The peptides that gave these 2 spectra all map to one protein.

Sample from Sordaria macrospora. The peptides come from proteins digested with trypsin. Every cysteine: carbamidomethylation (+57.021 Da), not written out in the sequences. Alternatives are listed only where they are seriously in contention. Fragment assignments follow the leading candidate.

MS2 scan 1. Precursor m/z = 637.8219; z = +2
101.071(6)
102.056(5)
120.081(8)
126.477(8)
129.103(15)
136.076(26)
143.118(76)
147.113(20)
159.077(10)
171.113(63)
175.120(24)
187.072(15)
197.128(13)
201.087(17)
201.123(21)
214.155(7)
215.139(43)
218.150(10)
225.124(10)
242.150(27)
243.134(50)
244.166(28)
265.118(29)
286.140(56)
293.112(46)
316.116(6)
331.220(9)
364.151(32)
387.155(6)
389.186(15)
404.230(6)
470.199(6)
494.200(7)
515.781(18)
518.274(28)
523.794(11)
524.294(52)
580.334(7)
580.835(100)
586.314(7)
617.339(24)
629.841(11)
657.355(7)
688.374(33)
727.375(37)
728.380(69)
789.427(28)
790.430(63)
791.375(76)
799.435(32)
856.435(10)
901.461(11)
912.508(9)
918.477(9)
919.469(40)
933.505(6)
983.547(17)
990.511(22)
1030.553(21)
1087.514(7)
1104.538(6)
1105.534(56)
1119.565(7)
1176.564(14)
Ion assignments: 102.056 (immonium E), 129.103 (y1-H2O), 143.118 (a2), 147.113 (y1), 171.113 (b2), 201.123 (y2-NH3), 218.150 (y2), 286.140 (b3), 316.116 (int(DAE)), 387.155 (int(ADAE)), 404.230 (y3), 518.274 (y4), 617.339 (y5), 688.374 (y6), 789.427 (y7), 918.477 (y8), 1087.514 (y10-NH3), 1104.538 (y10)
Match: VADAETAVNWAK
Estimated confidence: 99%
Alternatives: -

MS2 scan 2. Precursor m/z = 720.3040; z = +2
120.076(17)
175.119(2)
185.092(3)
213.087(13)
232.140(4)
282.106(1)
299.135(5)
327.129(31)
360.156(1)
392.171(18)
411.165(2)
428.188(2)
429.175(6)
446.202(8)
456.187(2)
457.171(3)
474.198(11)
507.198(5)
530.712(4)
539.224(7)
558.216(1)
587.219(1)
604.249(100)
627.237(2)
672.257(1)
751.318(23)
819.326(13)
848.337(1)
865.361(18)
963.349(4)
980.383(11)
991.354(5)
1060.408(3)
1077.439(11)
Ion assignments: 175.119 (y1), 185.092 (int(PD-CO)), 213.087 (int(PD)), 232.140 (y2), 327.129 (int(PDN)), 360.156 (int(FPD)), 392.171 (y3), 474.198 (int(FPDN)), 507.198 (y4), 530.712 (y9-NH3²⁺), 539.224 (y9²⁺), 558.216 (b5-NH3), 587.219 (y5-NH3), 604.249 (y5), 672.257 (b6-NH3), 751.318 (y6), 819.326 (b7-NH3), 848.337 (y7-NH3), 865.361 (y7), 980.383 (y8), 1060.408 (y9-NH3), 1077.439 (y9)
Match: QSFPDNFPDCGR
Estimated confidence: 99%
Alternatives: -

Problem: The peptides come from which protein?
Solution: CFEM domain-containing protein (SMACR_07261, A0A8S8ZM81).

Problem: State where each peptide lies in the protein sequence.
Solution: QSFPDNFPDCGR (18-29), VADAETAVNWAK (73-84).

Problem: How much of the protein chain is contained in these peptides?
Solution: Sequence coverage is 9% (24 of 274 residues).